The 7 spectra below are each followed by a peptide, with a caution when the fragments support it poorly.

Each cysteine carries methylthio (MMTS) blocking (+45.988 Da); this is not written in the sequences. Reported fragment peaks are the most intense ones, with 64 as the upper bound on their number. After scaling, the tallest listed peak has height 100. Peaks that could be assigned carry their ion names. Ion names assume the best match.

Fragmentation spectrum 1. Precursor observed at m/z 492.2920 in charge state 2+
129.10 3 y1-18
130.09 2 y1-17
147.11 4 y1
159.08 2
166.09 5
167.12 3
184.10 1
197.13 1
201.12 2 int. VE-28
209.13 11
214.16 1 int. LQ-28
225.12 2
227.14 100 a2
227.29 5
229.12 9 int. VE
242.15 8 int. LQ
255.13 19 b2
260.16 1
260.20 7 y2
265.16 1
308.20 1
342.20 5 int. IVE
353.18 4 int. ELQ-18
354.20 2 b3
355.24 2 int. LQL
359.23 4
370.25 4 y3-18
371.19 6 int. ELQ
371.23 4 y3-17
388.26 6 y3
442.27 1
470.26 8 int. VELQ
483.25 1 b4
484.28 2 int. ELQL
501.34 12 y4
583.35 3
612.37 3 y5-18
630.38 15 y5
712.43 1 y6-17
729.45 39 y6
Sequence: [Delta:H(2)C(2)]-DIVELQLK - high, 85%
Theoretical neutral mass: 982.5699 Da
Share of listed intensity explained: 86%

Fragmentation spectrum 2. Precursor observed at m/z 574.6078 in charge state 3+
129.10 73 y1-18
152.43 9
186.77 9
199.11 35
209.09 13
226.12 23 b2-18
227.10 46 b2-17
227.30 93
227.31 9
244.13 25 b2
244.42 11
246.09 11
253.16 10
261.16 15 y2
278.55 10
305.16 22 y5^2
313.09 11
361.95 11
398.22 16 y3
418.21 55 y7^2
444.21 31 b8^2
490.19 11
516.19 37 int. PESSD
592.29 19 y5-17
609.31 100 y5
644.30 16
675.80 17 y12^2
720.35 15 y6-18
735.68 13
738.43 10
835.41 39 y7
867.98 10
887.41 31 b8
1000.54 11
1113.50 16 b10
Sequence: DKKPESSDPEPNHNK - high, 90%
Theoretical neutral mass: 1720.8016 Da
Share of listed intensity explained: 66%

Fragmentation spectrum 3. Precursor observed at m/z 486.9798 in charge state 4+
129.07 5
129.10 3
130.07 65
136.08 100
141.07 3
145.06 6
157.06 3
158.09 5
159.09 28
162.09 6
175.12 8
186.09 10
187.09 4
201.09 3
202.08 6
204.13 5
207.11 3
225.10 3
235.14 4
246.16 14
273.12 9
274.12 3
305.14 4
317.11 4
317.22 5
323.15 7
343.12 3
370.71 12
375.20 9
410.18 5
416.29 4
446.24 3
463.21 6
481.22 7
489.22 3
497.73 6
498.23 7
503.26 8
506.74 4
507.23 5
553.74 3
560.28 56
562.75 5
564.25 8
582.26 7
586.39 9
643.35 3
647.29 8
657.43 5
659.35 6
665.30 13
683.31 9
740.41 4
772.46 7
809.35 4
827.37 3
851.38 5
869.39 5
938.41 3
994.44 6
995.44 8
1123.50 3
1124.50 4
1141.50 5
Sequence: unassigned

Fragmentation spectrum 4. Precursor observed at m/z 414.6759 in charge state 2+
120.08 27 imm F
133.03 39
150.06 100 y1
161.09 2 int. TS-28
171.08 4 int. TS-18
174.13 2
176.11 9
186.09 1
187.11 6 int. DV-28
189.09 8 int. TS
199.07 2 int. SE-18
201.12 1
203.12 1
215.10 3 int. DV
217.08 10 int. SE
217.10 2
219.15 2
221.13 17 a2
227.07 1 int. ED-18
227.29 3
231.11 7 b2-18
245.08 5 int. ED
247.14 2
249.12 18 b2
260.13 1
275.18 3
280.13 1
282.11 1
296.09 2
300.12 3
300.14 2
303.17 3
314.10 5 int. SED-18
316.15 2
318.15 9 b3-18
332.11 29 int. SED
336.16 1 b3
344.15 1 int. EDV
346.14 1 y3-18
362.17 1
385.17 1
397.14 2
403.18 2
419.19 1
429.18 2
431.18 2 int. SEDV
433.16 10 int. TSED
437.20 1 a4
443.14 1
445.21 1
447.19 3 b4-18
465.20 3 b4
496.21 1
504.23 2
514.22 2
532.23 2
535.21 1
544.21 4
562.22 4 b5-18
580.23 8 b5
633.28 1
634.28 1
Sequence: FTSEDVM - high, 90%
Theoretical neutral mass: 827.3371 Da
Share of listed intensity explained: 73%
Protein match: Large ribosomal subunit protein uL24z (RPL26A, P51414)

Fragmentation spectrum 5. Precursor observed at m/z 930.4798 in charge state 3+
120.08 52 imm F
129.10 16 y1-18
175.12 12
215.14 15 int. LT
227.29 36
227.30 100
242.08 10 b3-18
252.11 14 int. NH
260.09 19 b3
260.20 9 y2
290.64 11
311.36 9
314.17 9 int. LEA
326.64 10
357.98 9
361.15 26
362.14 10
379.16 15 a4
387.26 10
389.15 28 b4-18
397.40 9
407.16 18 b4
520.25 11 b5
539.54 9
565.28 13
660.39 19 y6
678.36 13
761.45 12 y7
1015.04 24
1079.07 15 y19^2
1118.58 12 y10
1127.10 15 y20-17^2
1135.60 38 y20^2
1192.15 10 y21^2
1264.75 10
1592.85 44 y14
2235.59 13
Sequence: GN[Deamidated]SFILEAINHPTYLEDLTGLTELK - high, 85%
Theoretical neutral mass: 2788.4171 Da
Share of listed intensity explained: 54%

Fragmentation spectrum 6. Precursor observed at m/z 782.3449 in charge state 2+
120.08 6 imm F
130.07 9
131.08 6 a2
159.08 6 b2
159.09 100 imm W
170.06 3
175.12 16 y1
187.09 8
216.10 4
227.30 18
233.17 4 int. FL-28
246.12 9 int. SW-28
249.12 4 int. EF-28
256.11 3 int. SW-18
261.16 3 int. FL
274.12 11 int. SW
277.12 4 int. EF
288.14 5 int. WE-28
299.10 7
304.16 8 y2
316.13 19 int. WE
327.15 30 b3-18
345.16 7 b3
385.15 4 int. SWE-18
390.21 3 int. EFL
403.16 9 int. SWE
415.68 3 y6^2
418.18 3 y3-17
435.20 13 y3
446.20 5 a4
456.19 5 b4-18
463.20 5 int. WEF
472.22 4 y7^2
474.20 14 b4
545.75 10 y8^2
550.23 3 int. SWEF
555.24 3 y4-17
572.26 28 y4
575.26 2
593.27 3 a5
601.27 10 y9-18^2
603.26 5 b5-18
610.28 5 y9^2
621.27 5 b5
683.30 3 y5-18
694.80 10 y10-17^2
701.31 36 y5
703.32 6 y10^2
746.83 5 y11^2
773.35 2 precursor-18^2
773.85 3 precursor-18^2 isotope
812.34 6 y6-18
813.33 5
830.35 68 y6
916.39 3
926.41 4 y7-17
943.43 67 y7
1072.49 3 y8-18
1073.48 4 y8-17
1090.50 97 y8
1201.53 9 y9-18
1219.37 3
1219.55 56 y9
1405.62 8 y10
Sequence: ASWEFLEEHMER - very high, 99%
Theoretical neutral mass: 1562.6824 Da
Share of listed intensity explained: 92%
Protein match: Acetyl-CoA carboxylase 1 (ACC1, Q38970)

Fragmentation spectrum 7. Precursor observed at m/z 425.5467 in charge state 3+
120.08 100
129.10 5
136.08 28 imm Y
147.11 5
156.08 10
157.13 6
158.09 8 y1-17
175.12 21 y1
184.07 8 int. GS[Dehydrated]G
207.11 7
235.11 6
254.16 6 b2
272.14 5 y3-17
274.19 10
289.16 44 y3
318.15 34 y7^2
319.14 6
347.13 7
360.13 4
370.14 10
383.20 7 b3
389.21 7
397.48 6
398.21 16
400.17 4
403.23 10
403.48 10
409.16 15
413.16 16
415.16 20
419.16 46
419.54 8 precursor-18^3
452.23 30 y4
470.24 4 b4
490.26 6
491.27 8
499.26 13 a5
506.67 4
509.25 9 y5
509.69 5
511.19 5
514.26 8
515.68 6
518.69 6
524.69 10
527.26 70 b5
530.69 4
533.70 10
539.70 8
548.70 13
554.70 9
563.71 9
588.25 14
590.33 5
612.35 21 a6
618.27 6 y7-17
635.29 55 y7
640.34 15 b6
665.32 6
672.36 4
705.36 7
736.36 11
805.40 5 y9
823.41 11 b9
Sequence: RPESGLGS[Dehydrated]GYGGR - high, 85%
Theoretical neutral mass: 1273.6163 Da
Share of listed intensity explained: 46%

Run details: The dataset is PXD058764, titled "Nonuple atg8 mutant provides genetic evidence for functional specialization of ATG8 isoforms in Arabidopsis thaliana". The sample under study is from Arabidopsis thaliana. Experimental condition: strain: Col-0; material: seedlings, 7-day-old; extract: streptavidin pull-down of biotinylated proteins, on-bead trypsin digest. Protease for the digest: trypsin. These are HCD spectra acquired on Orbitrap Exploris 480.